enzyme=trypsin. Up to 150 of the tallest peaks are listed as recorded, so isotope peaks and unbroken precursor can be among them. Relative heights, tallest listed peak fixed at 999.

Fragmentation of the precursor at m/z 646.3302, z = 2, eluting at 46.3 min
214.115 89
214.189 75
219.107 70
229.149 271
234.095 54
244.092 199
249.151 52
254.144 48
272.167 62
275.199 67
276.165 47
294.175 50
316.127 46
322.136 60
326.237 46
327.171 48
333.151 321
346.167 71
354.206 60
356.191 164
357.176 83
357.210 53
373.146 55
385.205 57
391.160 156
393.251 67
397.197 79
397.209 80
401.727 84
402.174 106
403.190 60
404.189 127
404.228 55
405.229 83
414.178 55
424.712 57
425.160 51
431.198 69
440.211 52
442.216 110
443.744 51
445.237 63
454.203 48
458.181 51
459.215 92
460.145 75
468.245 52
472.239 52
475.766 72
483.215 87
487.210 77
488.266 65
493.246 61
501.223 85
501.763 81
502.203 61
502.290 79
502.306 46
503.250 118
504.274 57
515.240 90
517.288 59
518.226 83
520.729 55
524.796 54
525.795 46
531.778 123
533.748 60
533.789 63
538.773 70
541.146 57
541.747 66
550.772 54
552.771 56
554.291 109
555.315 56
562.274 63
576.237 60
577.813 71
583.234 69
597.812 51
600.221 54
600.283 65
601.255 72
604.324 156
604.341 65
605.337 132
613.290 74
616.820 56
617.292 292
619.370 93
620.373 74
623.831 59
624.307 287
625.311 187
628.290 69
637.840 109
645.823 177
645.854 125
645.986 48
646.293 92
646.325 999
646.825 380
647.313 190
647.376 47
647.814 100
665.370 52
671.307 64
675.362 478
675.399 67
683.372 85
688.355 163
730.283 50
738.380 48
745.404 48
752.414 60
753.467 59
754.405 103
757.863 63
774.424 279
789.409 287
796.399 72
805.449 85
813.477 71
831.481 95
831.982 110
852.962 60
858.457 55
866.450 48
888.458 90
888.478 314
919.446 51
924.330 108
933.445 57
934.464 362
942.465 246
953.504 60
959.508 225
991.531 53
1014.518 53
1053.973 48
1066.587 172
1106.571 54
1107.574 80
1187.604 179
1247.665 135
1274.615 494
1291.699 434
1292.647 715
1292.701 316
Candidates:
1) NAFANVASE(cam)LAK (prob. 35%)
Neutral mass: 1290.646 Da
Fragment assignments: 316.127 = b3-NH3; 333.151 = b3; 404.189 = b4; 517.288 = y4; 518.226 = b5; 600.283 = b6-NH3; 604.324 = y5; 617.292 = b6; 671.307 = b7-NH3; 675.362 = y6; 688.355 = b7; 774.424 = y7; 888.478 = y8; 942.465 = y9-NH3; 959.508 = y9; 1106.571 = y10